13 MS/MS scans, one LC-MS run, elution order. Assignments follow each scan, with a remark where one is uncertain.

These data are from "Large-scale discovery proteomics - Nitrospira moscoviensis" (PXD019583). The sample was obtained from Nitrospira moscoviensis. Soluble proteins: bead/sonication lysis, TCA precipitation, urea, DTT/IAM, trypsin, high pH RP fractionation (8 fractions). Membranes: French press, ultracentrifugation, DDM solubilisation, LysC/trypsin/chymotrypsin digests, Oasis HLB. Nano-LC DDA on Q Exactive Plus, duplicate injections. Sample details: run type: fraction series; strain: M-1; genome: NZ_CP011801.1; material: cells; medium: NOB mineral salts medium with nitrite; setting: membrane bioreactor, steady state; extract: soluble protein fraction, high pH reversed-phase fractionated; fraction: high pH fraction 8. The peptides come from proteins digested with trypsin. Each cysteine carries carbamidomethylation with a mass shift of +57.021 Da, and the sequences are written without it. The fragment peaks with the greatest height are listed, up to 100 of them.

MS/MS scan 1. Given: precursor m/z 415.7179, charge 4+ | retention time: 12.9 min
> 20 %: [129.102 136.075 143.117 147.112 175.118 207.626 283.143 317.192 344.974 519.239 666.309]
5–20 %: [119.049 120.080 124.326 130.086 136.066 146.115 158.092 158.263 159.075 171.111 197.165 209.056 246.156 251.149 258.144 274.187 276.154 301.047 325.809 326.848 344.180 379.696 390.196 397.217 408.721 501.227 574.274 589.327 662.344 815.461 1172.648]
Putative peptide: GLHEHLASN[+0.9840]GTKPAAR
P(correct): 90%
Elemental formula: C70H114N24O23 | From protein: 3-dehydroquinate dehydratase (aroQ, A0A0K2GD24)
Labelled peaks: a2 at 143.117; y1-NH3 at 158.092; b2 at 171.111; y1 at 175.118; y4(2+) at 207.626; y2 at 246.156; y3 at 317.192; b6(2+) at 344.180; b7(2+) at 379.696; y4-NH3 at 397.217; b5 at 574.274

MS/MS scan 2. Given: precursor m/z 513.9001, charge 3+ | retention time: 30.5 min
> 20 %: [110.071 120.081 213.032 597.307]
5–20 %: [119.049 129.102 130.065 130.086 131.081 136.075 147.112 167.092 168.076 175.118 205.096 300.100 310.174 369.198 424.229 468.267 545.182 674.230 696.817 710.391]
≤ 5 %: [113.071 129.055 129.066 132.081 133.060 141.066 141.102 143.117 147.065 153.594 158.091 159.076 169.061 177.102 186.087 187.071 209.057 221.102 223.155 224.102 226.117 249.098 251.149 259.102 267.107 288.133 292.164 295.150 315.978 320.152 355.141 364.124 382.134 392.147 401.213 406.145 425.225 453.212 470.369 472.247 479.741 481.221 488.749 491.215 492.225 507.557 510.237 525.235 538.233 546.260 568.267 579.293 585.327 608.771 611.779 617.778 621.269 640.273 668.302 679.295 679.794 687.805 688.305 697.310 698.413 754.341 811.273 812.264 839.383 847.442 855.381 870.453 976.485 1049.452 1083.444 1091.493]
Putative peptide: QGMMDEHIEVGHR selected as M+1
P(correct): 99%
Elemental formula: C62H99N21O21S2 | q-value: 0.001 | From protein: Chlorite dismutase (cld2, A0A0K2GDB5)
Labelled peaks: immonium H at 110.071; a2 at 158.091; b2-H2O at 168.076; b2-NH3 at 169.061; y1 at 175.118; b2 at 186.087; y2-NH3 at 295.150; b3-NH3 at 300.100; internal DEH-H2O at 364.124; y3 at 369.198; internal DEH at 382.134; b7-H2O(2+) at 406.145; y7(2+) at 424.229; y4 at 468.267; y8-H2O(2+) at 479.741; y8(2+) at 488.749; precursor-H2O(3+) at 507.557; b5-H2O at 545.182; y9(2+) at 546.260; y5-H2O at 579.293; y5 at 597.307; y10(2+) at 611.779; y11-H2O(2+) at 668.302; b6-H2O at 674.230; y12-H2O(2+) at 696.817; y12-NH3(2+) at 697.310; y6 at 710.391; b7-H2O at 811.273; b7-NH3 at 812.264; y7 at 847.442; y8 at 976.485

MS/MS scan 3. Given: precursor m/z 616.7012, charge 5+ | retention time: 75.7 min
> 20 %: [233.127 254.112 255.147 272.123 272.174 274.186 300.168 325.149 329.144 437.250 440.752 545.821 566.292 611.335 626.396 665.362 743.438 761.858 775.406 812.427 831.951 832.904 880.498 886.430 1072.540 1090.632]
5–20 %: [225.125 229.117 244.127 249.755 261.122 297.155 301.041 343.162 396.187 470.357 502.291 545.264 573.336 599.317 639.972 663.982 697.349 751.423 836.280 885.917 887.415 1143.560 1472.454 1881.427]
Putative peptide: EAAAAEALNFHRPGSEHFAPYFVEYVR selected as M+1
P(correct): 90%
Elemental formula: C142H200N38O40 | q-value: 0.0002 | From protein: Penicillin-binding protein 1A (mrcA, A0A0K2GID9)
Labelled peaks: a3 at 244.127; b3-H2O at 254.112; b3 at 272.123; y2 at 274.186; b4-H2O at 325.149; b4 at 343.162; b5-H2O at 396.187; y3 at 437.250; y4 at 566.292; y5 at 665.362; y6 at 812.427; b17-H2O(2+) at 885.917; y8 at 1072.540

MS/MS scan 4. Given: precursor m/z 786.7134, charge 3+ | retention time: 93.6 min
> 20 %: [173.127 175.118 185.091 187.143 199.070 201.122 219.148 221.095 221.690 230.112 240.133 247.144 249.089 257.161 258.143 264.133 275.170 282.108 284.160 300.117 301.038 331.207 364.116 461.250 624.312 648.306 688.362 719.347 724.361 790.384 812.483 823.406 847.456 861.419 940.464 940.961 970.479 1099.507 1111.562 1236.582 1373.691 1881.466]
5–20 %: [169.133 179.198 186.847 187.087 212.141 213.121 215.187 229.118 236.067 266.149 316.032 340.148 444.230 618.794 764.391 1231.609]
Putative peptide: M[+15.9949]TDLSTLTQLHEFAQYWQK selected as M+2
P(correct): 90%
Alternative assignments: M[+15.9949]TDLSTLTQ[+0.9840]LHEFAQYWQK selected as M+1 - 10%
A deamidated peptide is hard to tell from a heavier isotope of the unmodified one.
Elemental formula: C106H158N26O33S | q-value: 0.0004 | From protein: Peptide deformylase (def, A0A0K2GCZ5)
Labelled peaks under the best match: b2-CH4SO at 185.091; a2 at 221.095; b2 at 249.089; y2-H2O at 257.161; y2-NH3 at 258.143; y2 at 275.170; b3-CH4SO at 300.117; b3 at 364.116; y3-NH3 at 444.230; y3 at 461.250; y9(2+) at 618.794; y4 at 624.312; y6 at 823.406; y15(2+) at 940.464; y15(2+) M+1 at 940.961; y7 at 970.479; y8 at 1099.507; y9 at 1236.582

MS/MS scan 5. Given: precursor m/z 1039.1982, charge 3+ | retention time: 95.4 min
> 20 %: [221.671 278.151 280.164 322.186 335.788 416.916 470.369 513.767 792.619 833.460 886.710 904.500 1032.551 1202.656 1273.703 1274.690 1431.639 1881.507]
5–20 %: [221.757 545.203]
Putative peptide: IPIAHADGNYYTDPVTLAGLQANAQVVFR selected as M+1
P(correct): 85%
Elemental formula: C141H216N38O42 | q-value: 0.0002 | From protein: Phosphoribosylformylglycinamidine synthase subunit PurQ (purQ, A0A0K2G9V6)
Labelled peaks: y2 at 322.186; y7 at 833.460; y8 at 904.500; y9 at 1032.551; y11 at 1202.656; y12 at 1273.703; b13 at 1431.639

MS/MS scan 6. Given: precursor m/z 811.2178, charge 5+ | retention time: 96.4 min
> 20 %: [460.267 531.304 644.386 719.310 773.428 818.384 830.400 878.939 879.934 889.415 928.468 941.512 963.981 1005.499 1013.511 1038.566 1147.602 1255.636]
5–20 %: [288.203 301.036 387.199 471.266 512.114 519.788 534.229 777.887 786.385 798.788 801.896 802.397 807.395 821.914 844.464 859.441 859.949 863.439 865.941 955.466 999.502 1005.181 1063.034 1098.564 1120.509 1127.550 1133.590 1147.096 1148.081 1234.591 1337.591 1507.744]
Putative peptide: GFANLEQHIANAQAHGVPAVVAVNAFRDDPPAELAWVR selected as M+1
P(correct): 90%
Elemental formula: C182H276N54O52 | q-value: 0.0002 | From protein: Formate--tetrahydrofolate ligase (fhs, A0A0K2GHY3)
Labelled peaks: y3 at 460.267; y8(2+) at 471.266; y9(2+) at 519.788; y4 at 531.304; internal FRDD at 534.229; y5 at 644.386; y6 at 773.428; y13-NH3(2+) at 777.887; b15(2+) at 801.896; b15(2+) M+1 at 802.397; y14(2+) at 821.914; b16(2+) at 830.400; y7 at 844.464; y15(2+) at 878.939; b17(2+) at 879.934; b18(2+) at 928.468; y8 at 941.512; b19-NH3(2+) at 955.466; b19(2+) at 963.981; b29(3+) at 1005.181; b20(2+) at 1013.511; y9 at 1038.566; b21(2+) at 1063.034; b22(2+) at 1098.564; y21(2+) at 1147.096; y21(2+) M+1 at 1147.602; b23(2+) at 1148.081

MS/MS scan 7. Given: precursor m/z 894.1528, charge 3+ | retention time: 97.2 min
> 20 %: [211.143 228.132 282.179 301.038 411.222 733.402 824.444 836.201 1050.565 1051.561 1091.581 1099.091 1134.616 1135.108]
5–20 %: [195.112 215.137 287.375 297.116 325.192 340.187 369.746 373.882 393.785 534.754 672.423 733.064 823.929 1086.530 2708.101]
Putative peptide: APLEAPPASVVIVGGGAAGFAAAEMLRR selected as M+2
P(correct): 60%
Labelled peaks: b3 at 282.179; internal PLE at 340.187; b4 at 411.222; y17(2+) at 823.929; y22(2+) at 1050.565; y23(2+) at 1099.091; y24(2+) at 1134.616

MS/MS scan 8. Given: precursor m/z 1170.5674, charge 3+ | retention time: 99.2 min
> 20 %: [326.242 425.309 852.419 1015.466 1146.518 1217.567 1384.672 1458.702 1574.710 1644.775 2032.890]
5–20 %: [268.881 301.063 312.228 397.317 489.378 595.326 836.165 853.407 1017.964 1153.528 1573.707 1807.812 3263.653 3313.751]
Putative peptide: VLLVVNTASFCGNTPQYADLQAMYEQYKER selected as M+1
P(correct): 80%
Alternative assignments: VLLVVNTASFCGN[+0.9840]TPQYADLQAMYEQYKER - 5%
A deamidated peptide is hard to tell from a heavier isotope of the unmodified one.
From protein: Glutathione peroxidase (gpo, A0A0K2GAD2)
Labelled peaks under the best match: internal LVV at 312.228; b3 at 326.242; a4 at 397.317; b4 at 425.309; y4 at 595.326; y6 at 852.419; y7 at 1015.466; y8 at 1146.518; y9 at 1217.567; y11 at 1458.702; y12 at 1573.707; y12 M+1 at 1574.710; y13 at 1644.775; y14 at 1807.812

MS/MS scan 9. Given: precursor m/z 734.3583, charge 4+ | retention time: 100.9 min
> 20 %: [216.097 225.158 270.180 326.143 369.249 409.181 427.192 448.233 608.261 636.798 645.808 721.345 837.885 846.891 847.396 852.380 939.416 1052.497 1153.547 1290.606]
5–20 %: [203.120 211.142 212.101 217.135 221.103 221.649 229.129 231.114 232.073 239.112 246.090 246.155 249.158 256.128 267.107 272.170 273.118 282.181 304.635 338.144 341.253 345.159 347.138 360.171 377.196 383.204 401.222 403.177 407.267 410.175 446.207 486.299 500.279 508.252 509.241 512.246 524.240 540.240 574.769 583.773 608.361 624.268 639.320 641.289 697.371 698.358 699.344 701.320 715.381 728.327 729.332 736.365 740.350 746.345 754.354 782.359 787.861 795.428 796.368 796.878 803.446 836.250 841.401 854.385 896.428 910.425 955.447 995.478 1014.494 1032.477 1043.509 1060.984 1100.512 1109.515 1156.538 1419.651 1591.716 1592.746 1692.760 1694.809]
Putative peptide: GIVVMNTPGGNTVTTAEHTLSMICAMAR selected as M+2
P(correct): 99%
Elemental formula: C121H206N36O40S4 | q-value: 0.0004 | From protein: D-3-phosphoglycerate dehydrogenase (serA, A0A0K2GHQ9)
Labelled peaks: internal VM-CO at 203.120; internal PGG at 212.101; internal NT at 216.097; internal HT-H2O at 221.103; y2-NH3 at 229.129; internal VM at 231.114; internal CA at 232.073; internal HT at 239.112; internal MN at 246.090; y2 at 246.155; internal TPG at 256.128; internal EH at 267.107; b3 at 270.180; internal GNT at 273.118; y5(2+) at 304.635; internal PGGN at 326.143; internal AEH at 338.144; a4 at 341.253; internal VMN at 345.159; internal MNT at 347.138; y3-NH3 at 360.171; b4 at 369.249; y3 at 377.196; internal PGGNT at 427.192; internal VMNT at 446.207; y4 at 448.233; y5 at 608.261; y11-H2O(2+) at 636.798; y11(2+) at 645.808; b7-H2O at 697.371; b7-NH3 at 698.358; y12-H2O(2+) at 701.320; b7 at 715.381; y6 at 721.345; y14-NH3(2+) at 787.861; y14(2+) at 796.368; y15-H2O(2+) at 837.885; y15(2+) at 846.891; y15(2+) M+1 at 847.396; y7 at 852.380; y16(2+) at 896.428; y8 at 939.416; y19(2+) at 1032.477; y9 at 1052.497; y20(2+) at 1060.984; y21-H2O(2+) at 1100.512; y21(2+) at 1109.515; y10 at 1153.547; y11 at 1290.606; y12 at 1419.651; y14 at 1591.716; y15 at 1692.760

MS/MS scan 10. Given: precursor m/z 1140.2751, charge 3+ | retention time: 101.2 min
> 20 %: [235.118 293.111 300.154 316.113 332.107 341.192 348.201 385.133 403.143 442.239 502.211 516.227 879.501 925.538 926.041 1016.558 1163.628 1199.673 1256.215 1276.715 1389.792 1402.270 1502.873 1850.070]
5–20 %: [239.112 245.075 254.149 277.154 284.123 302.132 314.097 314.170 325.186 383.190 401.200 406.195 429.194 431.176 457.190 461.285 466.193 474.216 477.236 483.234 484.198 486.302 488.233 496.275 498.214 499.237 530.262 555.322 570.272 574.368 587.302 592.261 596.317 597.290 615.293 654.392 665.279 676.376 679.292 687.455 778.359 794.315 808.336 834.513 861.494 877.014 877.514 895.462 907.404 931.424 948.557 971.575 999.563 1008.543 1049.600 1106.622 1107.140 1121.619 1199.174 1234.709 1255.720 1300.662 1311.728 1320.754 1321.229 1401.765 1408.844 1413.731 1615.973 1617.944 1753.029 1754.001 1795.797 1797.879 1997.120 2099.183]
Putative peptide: VSDEAIYEIGEITFPHIIIIFHPQVITHGK selected as M+2
P(correct): 99%
Elemental formula: C161H246N38O44 | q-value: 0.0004 | From protein: 2-oxoglutarate:ferredoxin oxidoreductase, gamma subunit (forC, A0A0K2G856)
Labelled peaks: internal PH at 235.118; internal TH at 239.112; internal DE at 245.075; internal IY at 277.154; b3-H2O at 284.123; internal YE at 293.111; internal EIG at 300.154; b3 at 302.132; internal SDE-H2O at 314.097; internal EAI at 314.170; internal DEA at 316.113; internal PQV at 325.186; internal SDE at 332.107; y3 at 341.192; internal PHI at 348.201; internal GEIT at 401.200; internal SDEA at 403.143; internal IYE at 406.195; internal DEAI at 429.194; b4 at 431.176; y4 at 442.239; internal PHII at 461.285; a5 at 474.216; internal EAIY at 477.236; internal TFPH at 483.234; b5-H2O at 484.198; b5 at 502.211; y5 at 555.322; internal PHIII at 574.368; a6 at 587.302; b6-H2O at 597.290; b6 at 615.293; y6 at 654.392; internal PQVITH at 676.376; internal PHIIII at 687.455; b7 at 778.359; y8-H2O at 861.494; y15(2+) at 877.014; y15(2+) M+1 at 877.514; y8 at 879.501; b8 at 907.404; y16(2+) at 925.538; y16(2+) M+1 at 926.041; y9 at 1016.558; y18(2+) at 1049.600; y10 at 1163.628; y21(2+) at 1199.174; y21(2+) M+1 at 1199.673; y22(2+) at 1255.720; y22(2+) M+1 at 1256.215; y11 at 1276.715; y23-NH3(2+) at 1311.728; y12 at 1389.792; y24(2+) at 1401.765; y24(2+) M+1 at 1402.270; y13 at 1502.873; y14 at 1615.973; y15 at 1753.029; y16 at 1850.070; y17 at 1997.120

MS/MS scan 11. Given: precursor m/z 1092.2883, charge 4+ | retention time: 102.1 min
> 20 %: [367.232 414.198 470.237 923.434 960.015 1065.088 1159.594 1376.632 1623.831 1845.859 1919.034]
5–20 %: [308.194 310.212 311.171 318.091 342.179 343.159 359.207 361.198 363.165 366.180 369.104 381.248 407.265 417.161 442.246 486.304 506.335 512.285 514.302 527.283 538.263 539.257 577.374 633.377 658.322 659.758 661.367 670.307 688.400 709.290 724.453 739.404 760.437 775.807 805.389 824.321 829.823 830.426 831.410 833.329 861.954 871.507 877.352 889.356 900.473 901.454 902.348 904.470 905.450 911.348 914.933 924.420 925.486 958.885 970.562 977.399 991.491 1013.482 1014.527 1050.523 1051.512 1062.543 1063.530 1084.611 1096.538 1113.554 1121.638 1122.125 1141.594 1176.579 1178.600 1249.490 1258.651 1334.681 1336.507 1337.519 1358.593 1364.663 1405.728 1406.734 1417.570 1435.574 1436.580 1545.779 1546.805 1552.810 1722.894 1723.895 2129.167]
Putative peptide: YAQTGAHCSGSESVDDSSLAVLPIPVVAFFVPHWNLHDIK selected as M+2
P(correct): 99%
Elemental formula: C198H295N51O59S | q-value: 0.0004 | From protein: Lipoprotein (NITMOv2_0920, A0A0K2G908)
Labelled peaks: internal PIP at 308.194; internal VLP at 310.212; internal DDS at 318.091; y6-H2O(2+) at 361.198; b3 at 363.165; internal AFF at 366.180; internal PVVA at 367.232; internal AVLP at 381.248; internal PIPV at 407.265; internal SVDD at 417.161; internal PIPVV at 506.335; y4 at 512.285; internal PVVAF at 514.302; b13-H2O(2+) at 659.758; internal PVVAFF at 661.367; b14-H2O(2+) at 709.290; y6 at 739.404; b15(2+) at 775.807; b16-H2O(2+) at 824.321; b16(2+) at 833.329; y14(2+) at 861.954; y23(3+) at 871.507; b8 at 889.356; b18-H2O(2+) at 911.348; y7 at 925.486; y16(2+) at 960.015; y8 at 1062.543; y18(2+) at 1065.088; y19(2+) at 1121.638; y9-H2O at 1141.594; y9 at 1159.594; b12 at 1249.490; y10 at 1258.651; y37(3+) at 1334.681; b13 at 1336.507; b13 M+1 at 1337.519; y11 at 1405.728; y11 M+1 at 1406.734; b14-H2O at 1417.570; b14 at 1435.574; b14 M+1 at 1436.580; y12 at 1552.810; y13 at 1623.831; y14 at 1722.894; y14 M+1 at 1723.895; y16 at 1919.034; y18 at 2129.167

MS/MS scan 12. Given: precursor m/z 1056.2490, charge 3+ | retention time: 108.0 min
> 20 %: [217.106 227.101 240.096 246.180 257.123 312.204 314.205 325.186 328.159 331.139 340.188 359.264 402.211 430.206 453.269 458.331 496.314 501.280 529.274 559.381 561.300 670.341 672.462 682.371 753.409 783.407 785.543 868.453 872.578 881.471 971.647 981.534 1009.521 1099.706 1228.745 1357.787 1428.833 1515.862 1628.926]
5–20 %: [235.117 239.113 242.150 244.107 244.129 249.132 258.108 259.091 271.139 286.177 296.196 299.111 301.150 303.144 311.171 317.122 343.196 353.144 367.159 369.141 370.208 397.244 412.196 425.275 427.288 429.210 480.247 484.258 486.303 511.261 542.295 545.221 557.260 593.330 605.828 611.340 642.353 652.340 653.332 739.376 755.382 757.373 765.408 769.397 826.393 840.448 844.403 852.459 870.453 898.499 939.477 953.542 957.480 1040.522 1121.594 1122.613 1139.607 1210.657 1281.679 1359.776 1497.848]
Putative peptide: VVSGWPEILSAAAQQLSAEEQVSLLTVLVK selected as M+1
P(correct): 99%
Elemental formula: C143H237N35O45 | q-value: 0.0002 | From protein: Transcriptional regulator, MarR family (NITMOv2_3818, A0A0K2GGW6)
Labelled peaks: internal VSG at 244.129; y2 at 246.180; internal AAQ at 271.139; b3 at 286.177; internal ILS-H2O at 296.196; internal SAAA at 301.150; internal ILS at 314.205; b4-H2O at 325.186; internal AQQ at 328.159; internal SGW at 331.139; internal PEI at 340.188; b4 at 343.196; y3 at 359.264; internal QQL at 370.208; internal LLTV at 427.288; internal VSGW at 430.206; internal PEIL at 453.269; y4 at 458.331; a5 at 501.280; b5-H2O at 511.261; b5 at 529.274; y5 at 559.381; internal PEILSA at 611.340; y6 at 672.462; y7 at 785.543; b8 at 868.453; y8 at 872.578; a9 at 953.542; y9 at 971.647; b9 at 981.534; y10 at 1099.706; b11-H2O at 1121.594; b11 at 1139.607; y11 at 1228.745; b13 at 1281.679; y12 at 1357.787; y13 at 1428.833; y14-H2O at 1497.848; y14 at 1515.862

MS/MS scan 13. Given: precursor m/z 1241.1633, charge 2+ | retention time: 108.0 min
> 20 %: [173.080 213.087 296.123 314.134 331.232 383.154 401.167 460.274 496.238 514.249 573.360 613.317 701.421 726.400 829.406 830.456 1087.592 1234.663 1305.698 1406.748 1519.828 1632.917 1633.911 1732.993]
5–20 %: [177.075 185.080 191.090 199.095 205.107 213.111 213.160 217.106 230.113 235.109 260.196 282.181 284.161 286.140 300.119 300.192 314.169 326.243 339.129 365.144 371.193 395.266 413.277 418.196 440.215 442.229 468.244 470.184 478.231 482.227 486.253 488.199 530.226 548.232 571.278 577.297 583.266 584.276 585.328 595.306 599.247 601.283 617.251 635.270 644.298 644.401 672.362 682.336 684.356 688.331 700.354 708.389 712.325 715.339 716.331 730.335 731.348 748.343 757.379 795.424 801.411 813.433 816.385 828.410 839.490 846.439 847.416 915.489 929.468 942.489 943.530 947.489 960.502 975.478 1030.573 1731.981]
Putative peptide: FSPDTSIVLLTAFGSLEGAIEAIK selected as M+2
P(correct): 99%
Elemental formula: C114H183N25O36 | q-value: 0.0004 | From protein: Acetoacetate metabolism regulatory protein AtoC (atoC, A0A0K2G9H9)
Labelled peaks: b2 at 235.109; y2 at 260.196; internal SIV-H2O at 282.181; internal PDT-H2O at 296.123; internal SPD at 300.119; internal SIV at 300.192; internal PDT at 314.134; internal AIE at 314.169; internal IVL at 326.243; y3 at 331.232; internal LEGA at 371.193; internal SPDT at 401.167; internal SIVL at 413.277; y4 at 460.274; internal PDTSI at 514.249; b5-H2O at 530.226; b5 at 548.232; y5 at 573.360; internal PDTSIV at 613.317; b6-H2O at 617.251; b6 at 635.270; y6 at 644.401; y7 at 701.421; b7-H2O at 730.335; b7 at 748.343; y8-NH3 at 813.433; b8-H2O at 829.406; y8 at 830.456; b8 at 847.416; b9-H2O at 942.489; y9 at 943.530; b9 at 960.502; y10 at 1030.573; y11 at 1087.592; y12 at 1234.663; y13 at 1305.698; y14 at 1406.748; y15 at 1519.828; y16 at 1632.917; y16 M+1 at 1633.911; y17 at 1731.981; y17 M+1 at 1732.993